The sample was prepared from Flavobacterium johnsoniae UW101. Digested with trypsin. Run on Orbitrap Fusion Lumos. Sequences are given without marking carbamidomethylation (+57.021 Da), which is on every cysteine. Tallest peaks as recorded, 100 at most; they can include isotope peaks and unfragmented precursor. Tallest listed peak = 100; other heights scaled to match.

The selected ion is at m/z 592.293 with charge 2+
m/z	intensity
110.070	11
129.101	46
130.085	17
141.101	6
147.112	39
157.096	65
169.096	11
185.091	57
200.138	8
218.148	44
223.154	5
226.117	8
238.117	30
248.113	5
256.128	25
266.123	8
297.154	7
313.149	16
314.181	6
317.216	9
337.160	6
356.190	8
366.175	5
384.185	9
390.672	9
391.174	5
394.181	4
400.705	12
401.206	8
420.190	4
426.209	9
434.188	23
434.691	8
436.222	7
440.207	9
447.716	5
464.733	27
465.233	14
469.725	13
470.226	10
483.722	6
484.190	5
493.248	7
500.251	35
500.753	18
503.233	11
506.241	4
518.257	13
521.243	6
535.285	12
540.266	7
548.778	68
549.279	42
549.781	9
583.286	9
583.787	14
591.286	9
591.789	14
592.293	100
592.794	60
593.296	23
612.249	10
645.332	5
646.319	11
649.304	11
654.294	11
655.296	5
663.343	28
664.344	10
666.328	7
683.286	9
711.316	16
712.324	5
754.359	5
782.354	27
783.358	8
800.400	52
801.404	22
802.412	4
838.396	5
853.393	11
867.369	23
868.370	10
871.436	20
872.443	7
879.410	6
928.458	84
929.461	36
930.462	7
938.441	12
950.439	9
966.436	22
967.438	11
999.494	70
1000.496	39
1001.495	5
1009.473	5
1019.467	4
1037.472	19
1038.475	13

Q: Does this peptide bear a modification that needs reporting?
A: Yes, specifically dioxidation on W8.

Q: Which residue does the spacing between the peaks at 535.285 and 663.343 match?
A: The interval measures 128.058 and matches glutamine (Q), residue mass 128.059.

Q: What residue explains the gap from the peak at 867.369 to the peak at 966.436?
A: Gap of 99.067 observed, consistent with residue mass 99.068 for valine (V).

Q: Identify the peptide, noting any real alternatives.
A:
1) SPAGAHQW(+31.99)VAK - 90%

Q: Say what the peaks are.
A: 147.112 -> y1+, 218.148 -> y2+, 317.216 -> y3+, 535.285 -> y4+, 663.343 -> y5+, 800.400 -> y6+, 400.705 -> y6++, 871.436 -> y7+, 436.222 -> y7++, 928.458 -> y8+, 464.733 -> y8++, 999.494 -> y9+, 500.251 -> y9++, 548.778 -> y10++, 185.091 -> b2+, 256.128 -> b3+, 313.149 -> b4+, 384.185 -> b5+, 521.243 -> b6+, 649.304 -> b7+, 867.369 -> b8+, 434.188 -> b8++, 966.436 -> b9+, 483.722 -> b9++, 1037.472 -> b10+, 129.101 -> y1-H2O+, 130.085 -> y1-NH3+, 200.138 -> y2-H2O+, 518.257 -> y4-NH3+, 646.319 -> y5-NH3+, 540.266 -> y10-NH3++, 238.117 -> b3-H2O+, 366.175 -> b5-H2O+, 503.233 -> b6-H2O+, 1019.467 -> b10-H2O+, 157.096 -> a2+, 356.190 -> a5+, 493.248 -> a6+, 938.441 -> a9+, 1009.473 -> a10+, 583.286 -> precursor-H2O++, 592.293 -> precursor++, 141.101 -> int(PA-CO), 169.096 -> int(PA), 226.117 -> int(PAG), 266.123 -> int(HQ), 297.154 -> int(PAGA), 337.160 -> int(AHQ), 394.181 -> int(GAHQ), 484.190 -> int(HQW(+31.99)), 110.070 -> immonium H, 401.206 -> y6++ isotope, 434.691 -> b8++ isotope, 465.233 -> y8++ isotope, 500.753 -> y9++ isotope, 549.279 -> y10++ isotope, 549.781 -> y10++ 2nd isotope, 592.794 -> precursor++ isotope, 593.296 -> precursor++ 2nd isotope, 664.344 -> y5+ isotope, 801.404 -> y6+ isotope, 802.412 -> y6+ 2nd isotope, 868.370 -> b8+ isotope, 872.443 -> y7+ isotope, 929.461 -> y8+ isotope, 930.462 -> y8+ 2nd isotope, 967.438 -> b9+ isotope, 1000.496 -> y9+ isotope, 1001.495 -> y9+ 2nd isotope, 1038.475 -> b10+ isotope

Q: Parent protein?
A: Catalase-peroxidase (katG, A5FD11), residues 364 to 374.

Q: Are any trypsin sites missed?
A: No.

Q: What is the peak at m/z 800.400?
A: Peak at m/z 800.400, assigned y6+: the last 6 residues (HQWVAK), charge 1+.